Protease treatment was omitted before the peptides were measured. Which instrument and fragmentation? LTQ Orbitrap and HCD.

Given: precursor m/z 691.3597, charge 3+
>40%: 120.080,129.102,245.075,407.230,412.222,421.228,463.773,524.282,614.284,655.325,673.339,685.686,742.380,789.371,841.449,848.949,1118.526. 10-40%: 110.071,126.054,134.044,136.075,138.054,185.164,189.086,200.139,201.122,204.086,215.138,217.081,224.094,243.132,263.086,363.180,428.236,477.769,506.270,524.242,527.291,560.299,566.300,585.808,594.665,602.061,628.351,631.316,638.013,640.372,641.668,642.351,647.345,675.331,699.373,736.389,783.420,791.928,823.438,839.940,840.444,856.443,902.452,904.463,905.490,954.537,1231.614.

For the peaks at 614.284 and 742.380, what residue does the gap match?
The distance between the peaks is 128.096, which fits the residue mass of lysine (K), 128.095.

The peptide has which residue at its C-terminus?
D = aspartate.

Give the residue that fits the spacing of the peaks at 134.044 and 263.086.
Difference 129.042, in line with glutamate (E) (residue mass 129.043).

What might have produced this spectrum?
  DDRLNKVISELNGKNIED - firm

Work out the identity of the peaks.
{"134.044": "y1", "189.086": "int SE-CO", "201.122": "int IS", "215.138": "int EL-CO", "217.081": "int SE", "243.132": "int EL", "245.075": "y2-H2O", "263.086": "y2", "363.180": "b6-NH3²⁺", "412.222": "b7-H2O²⁺", "421.228": "b7²⁺", "477.769": "b8²⁺", "585.808": "b10²⁺", "614.284": "b5", "642.351": "b11²⁺", "675.331": "y6", "685.686": "precursor-NH3³⁺", "699.373": "b12²⁺", "742.380": "b6", "783.420": "b14-NH3²⁺", "789.371": "y7", "791.928": "b14²⁺", "823.438": "b7-H2O", "839.940": "b15-H2O²⁺", "840.444": "b15-NH3²⁺", "841.449": "b7", "848.949": "b15²⁺", "902.452": "y8", "905.490": "b16²⁺", "954.537": "b8", "1118.526": "y10", "1231.614": "y11"}

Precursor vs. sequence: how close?
Compared with the calculated m/z (691.3588), the error amounts to +1.3 ppm.

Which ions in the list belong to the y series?
y1, y2, y6, y7, y8, y10 and y11.

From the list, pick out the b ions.
b5, b6, b7, b8, b10, b11, b12, b14, b15 and b16.